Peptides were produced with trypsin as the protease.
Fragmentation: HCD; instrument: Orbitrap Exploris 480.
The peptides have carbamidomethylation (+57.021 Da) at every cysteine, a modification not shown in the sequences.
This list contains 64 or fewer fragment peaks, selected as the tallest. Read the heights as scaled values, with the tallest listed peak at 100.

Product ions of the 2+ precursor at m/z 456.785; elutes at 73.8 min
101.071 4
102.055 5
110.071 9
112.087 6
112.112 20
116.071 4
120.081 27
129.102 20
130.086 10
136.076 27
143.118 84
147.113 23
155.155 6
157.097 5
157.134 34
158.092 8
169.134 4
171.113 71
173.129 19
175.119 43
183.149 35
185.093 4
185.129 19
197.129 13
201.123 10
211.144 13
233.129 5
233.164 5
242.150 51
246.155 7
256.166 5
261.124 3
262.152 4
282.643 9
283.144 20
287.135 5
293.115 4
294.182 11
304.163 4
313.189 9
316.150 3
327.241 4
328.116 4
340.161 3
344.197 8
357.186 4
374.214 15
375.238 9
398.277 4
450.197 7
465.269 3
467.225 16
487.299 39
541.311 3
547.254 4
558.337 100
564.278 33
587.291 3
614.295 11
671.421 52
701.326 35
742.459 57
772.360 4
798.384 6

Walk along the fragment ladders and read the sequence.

Precursor m/z = 456.785, charge = 2+, neutral mass = 911.555 Da.

Beginning at water plus a proton (19.018), read the y ions from the C-terminus:
y1 175.119: +156.101 = R
y2 246.155: +71.036 = A
y3 374.214: +128.059 = Q
y4 487.299: +113.085 = L/I
y5 558.337: +71.038 = A
y6 671.421: +113.084 = L/I
y7 742.459: +71.038 = A
What is left from the last y ion to MH+: 170.10 = a mass that would fit A + V, or G + L/I

b series from the N-terminal end, starting value H+ (1.007):
b2 171.113: +170.106 = a mass that would fit A + V, or G + L/I
b3 242.150: +71.037 = A

Partial sequence: <170.106>ALALQAR. L is written for L/I.

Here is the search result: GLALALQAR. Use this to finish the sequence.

170.106 Da is GL, whose residues add up to 170.106.
The whole peptide comes to 911.555 Da, against 911.555 measured.

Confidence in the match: secure
Fragment assignments: 101.071 is immonium Q; 112.087 is immonium R-NH3; 143.118 is a2+; 157.134 is internal LA-CO; 158.092 is y1-NH3+; 171.113 is b2+; 175.119 is y1+; 185.129 is internal LA; 242.150 is b3+; 246.155 is y2+; 256.166 is internal ALA; 313.189 is internal ALQ; 357.186 is y3-NH3+; 374.214 is y3+; 487.299 is y4+; 541.311 is y5-NH3+; 558.337 is y5+; 671.421 is y6+; 742.459 is y7+